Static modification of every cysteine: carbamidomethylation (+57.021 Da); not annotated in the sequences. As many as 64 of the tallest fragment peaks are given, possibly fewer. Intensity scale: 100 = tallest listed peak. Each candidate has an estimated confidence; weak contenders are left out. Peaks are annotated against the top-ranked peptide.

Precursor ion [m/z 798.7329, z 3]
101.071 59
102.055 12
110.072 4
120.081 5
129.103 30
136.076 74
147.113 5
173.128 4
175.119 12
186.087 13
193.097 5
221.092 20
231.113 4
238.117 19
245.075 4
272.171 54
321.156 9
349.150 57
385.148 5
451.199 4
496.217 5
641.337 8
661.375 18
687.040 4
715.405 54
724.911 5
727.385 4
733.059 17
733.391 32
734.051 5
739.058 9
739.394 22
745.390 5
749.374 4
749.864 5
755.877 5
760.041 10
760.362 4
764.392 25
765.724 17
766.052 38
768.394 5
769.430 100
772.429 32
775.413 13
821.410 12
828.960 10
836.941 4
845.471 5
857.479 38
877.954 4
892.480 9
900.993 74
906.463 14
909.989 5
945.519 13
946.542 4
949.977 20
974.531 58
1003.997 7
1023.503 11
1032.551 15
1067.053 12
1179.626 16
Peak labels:
y1 +K: 147.113
y7: 769.430
y14(2+): 764.392
y15(2+) +N: 821.410
y16(2+) +L: 877.954
y17(2+) +G: 906.463
y18(2+) +S: 949.977
y19(2+) +F: 1023.503
b2 +YG: 221.092
b3 +Q: 349.150
b4 +F: 496.217
y1-H2O: 129.103
y14-H3PO4(2+): 715.405
y14-NH3(2+): 755.877
y15-H3PO4(2+): 772.429
y16-H3PO4(2+): 828.960
y17-H3PO4(2+): 857.479
y18-H3PO4(2+): 900.993
y19-H3PO4(2+): 974.531
y21-H3PO4(2+): 1067.053
a2: 193.097
a3: 321.156
internal-GQ: 186.087
immonium Q: 101.071
immonium F: 120.081
immonium Y: 136.076
Call: YGQFSGLNPGGRPIT[Phospho]PPRNSAK
P(correct): 0.90
Chemical formula: C102H161N32O33P; Monoisotopic mass: 2393.1641 Da; Mass error: +5.3 ppm; Matched intensity: 64%; Bond coverage: 9 of 21; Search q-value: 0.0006; Source protein: Serine/threonine-protein phosphatase PP1-alpha catalytic subunit (PPP1CA, P62136); Taxon: Homo sapiens; Measured neutral mass: 2393.177 Da

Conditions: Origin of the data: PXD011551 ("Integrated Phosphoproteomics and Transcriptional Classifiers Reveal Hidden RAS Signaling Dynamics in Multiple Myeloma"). Sample organism: Homo sapiens. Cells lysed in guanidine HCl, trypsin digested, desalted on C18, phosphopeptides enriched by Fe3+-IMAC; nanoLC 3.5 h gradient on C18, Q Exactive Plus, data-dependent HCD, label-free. Experimental condition: health: multiple myeloma; strain: AMO-1; extract: phosphopeptide enrichment (Fe3+-IMAC). Proteins were proteolysed with trypsin. The instrument was Q Exactive Plus, and the fragmentation method was HCD.